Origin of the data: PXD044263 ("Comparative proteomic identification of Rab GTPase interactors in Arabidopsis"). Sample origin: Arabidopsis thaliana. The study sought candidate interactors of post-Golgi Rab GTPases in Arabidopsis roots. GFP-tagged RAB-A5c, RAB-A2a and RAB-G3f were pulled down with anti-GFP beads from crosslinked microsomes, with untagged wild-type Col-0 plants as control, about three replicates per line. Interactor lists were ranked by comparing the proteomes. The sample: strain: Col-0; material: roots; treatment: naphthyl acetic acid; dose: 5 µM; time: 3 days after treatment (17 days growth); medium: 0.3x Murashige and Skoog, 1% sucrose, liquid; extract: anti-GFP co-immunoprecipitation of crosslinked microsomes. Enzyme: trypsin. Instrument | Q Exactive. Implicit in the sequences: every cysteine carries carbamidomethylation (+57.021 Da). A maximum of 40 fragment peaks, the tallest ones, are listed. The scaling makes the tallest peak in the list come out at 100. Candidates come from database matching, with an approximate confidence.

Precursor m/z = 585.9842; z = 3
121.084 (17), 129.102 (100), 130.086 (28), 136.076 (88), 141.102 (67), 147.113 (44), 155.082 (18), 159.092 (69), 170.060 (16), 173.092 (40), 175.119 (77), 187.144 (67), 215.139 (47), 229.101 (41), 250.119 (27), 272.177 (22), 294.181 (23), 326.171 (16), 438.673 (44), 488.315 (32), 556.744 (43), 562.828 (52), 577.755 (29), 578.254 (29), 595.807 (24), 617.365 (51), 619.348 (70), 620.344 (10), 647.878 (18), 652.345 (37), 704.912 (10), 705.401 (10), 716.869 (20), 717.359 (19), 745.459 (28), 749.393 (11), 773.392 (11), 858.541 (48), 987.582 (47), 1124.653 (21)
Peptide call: EAFNGIHELKETLVR
Match confidence: 99%
Other contenders: nothing close
PTMs: none | Chemical formula: C78H126N22O24 | Monoisotopic mass: 1754.9315 Da | Explained intensity: 29% | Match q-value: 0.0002 | Measured neutral mass: 1754.931 Da | Order not shown by the fragments: E1-F3, G5-I6, T12-V14
Marked peaks: 175.119 y1; 562.828 y9²⁺; 617.365 y5; 858.541 y7; 987.582 y8; 173.092 a2; 488.315 y4; 745.459 y6; 1124.653 y9; 647.878 y11²⁺; 704.912 y12²⁺